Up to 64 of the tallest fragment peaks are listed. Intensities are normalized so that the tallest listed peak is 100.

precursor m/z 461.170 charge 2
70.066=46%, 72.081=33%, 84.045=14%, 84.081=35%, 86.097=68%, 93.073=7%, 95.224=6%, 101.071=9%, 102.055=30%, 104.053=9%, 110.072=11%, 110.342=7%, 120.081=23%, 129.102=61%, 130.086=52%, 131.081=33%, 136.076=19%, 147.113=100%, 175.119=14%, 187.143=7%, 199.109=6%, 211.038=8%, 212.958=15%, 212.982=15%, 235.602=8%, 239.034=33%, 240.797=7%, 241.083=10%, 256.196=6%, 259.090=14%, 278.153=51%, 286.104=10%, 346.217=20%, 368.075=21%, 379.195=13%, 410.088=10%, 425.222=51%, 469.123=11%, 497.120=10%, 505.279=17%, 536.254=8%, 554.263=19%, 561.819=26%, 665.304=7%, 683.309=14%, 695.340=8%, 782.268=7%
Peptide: SC(triox)EEFMK
ID confidence: 90%
Runners-up: n/a
Elemental formula: C36H56N8O16S2
Theoretical neutral mass: 920.3256 Da
Intensity explained: 58%
Backbone bonds with an ion: 5 of 6
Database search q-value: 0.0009
Protein: Calbindin (CALB1, P04467)
Observed mass: 920.325 Da
Ion assignments:
mz,ion
84.045,immonium E-18
84.081,immonium K-17
102.055,immonium E
104.053,immonium M
120.081,immonium F
129.102,y1-18
130.086,y1-17
147.113,y1
211.038,a2
239.034,b2
241.083,internal EE-18
259.090,internal EE
278.153,y2
368.075,b3
410.088,internal C(triox)EE
425.222,y3
469.123,a4
497.120,b4
536.254,y4-18
554.263,y4
665.304,y5-18
683.309,y5

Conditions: Sample origin: Bos taurus. Recorded for this sample: strain: German Holstein; material: kidney cortex and medulla; medium: total mixed ration, 15% crude protein. The digestion used trypsin. Instrument of acquisition: Q Exactive HF.